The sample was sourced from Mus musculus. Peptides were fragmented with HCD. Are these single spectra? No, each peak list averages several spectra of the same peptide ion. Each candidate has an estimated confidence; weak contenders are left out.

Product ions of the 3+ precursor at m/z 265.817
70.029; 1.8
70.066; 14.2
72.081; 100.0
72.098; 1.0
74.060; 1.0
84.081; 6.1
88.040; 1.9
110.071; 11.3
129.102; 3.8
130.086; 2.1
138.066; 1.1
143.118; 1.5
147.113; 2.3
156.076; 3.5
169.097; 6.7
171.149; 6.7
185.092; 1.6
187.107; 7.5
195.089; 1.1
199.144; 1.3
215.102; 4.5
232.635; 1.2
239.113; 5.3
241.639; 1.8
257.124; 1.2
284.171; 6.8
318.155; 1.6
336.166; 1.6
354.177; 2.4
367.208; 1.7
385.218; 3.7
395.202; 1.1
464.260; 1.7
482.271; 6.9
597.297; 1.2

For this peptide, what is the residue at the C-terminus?
Lysine (K).

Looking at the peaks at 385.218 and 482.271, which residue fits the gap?
The gap equals 97.053 and corresponds to proline (P), which has a residue mass of 97.053.

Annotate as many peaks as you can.
mz,ion
147.113,y1 +K
74.060,y1++
284.171,y2 +H
385.218,y3 +T
482.271,y4 +P
241.639,y4++
597.297,y5 +D
199.144,b2 +VV
129.102,y1-H2O
130.086,y1-NH3
367.208,y3-H2O
464.260,y4-H2O
232.635,y4-H2O++
171.149,a2
187.107,internal VD-CO
215.102,internal VD
239.113,internal TH
318.155,internal PTH-H2O
336.166,internal PTH
70.066,P immonium
72.081,V immonium
84.081,K-NH3 immonium
88.040,D immonium
110.071,H immonium

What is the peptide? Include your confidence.
1. VVDPTHK - 99%

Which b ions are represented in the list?
b2.

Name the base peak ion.
m/z 72.081, ion V immonium, the immonium ion of valine.

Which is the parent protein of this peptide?
Alpha-1-antitrypsin 1-1 (Serpina1a, P07758), residues 407 to 413 (not unique: other genes encoding it, 3).